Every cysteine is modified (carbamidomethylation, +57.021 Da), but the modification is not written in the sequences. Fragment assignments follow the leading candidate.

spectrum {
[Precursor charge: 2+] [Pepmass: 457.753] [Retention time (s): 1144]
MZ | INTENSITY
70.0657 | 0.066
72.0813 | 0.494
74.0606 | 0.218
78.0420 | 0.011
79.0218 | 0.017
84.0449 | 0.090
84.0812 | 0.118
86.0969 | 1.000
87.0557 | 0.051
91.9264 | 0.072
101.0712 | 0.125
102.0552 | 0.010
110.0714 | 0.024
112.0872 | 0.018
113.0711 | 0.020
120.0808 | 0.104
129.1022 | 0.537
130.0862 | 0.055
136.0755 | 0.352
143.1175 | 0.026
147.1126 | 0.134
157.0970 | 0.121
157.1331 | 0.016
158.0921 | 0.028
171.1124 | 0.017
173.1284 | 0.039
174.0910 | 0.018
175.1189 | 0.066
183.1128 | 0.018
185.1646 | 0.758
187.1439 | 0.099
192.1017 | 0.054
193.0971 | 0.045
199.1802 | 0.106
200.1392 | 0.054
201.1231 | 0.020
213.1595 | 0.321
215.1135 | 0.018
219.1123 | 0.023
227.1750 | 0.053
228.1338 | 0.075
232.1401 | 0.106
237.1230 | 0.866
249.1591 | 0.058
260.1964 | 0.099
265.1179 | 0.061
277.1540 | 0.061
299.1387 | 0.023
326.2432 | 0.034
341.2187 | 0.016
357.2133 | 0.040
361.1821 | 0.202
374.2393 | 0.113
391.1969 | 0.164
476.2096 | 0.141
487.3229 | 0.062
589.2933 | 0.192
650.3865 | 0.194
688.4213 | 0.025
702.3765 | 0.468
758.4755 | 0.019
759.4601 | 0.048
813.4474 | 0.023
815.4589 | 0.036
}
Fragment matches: 74.06 = a1; 84.08 = immonium K-NH3; 86.10 = immonium L/I; 87.06 = immonium N; 129.10 = y1-H2O; 130.09 = y1-NH3; 136.08 = immonium Y; 147.11 = y1; 237.12 = a2; 260.20 = y2; 265.12 = b2; 341.22 = LNL internal; 357.21 = y3-NH3; 374.24 = y3; 391.20 = YLN internal; 487.32 = y4; 650.39 = y5; 813.45 = y6
Suggested sequence: TYYLNLK
Posterior probability: 0.99
Chemical formula: C44H67N9O12 | Monoisotopic mass: 913.4909 Da | Matched intensity: 48% | Bond coverage: 6 of 6 | Order not shown by the fragments: none

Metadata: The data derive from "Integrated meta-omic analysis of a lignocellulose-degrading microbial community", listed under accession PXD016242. Sample conditions: organism: SEM1b microbial consortium (Ruminiclostridium thermocellum, Coprothermobacter proteolyticus, Methanothermobacter thermautotrophicus and others); material: cells from culture; medium: spruce cellulose medium; time: 13 h. The peptides come from proteins digested with trypsin. Spectra were recorded on Q Exactive using HCD fragmentation.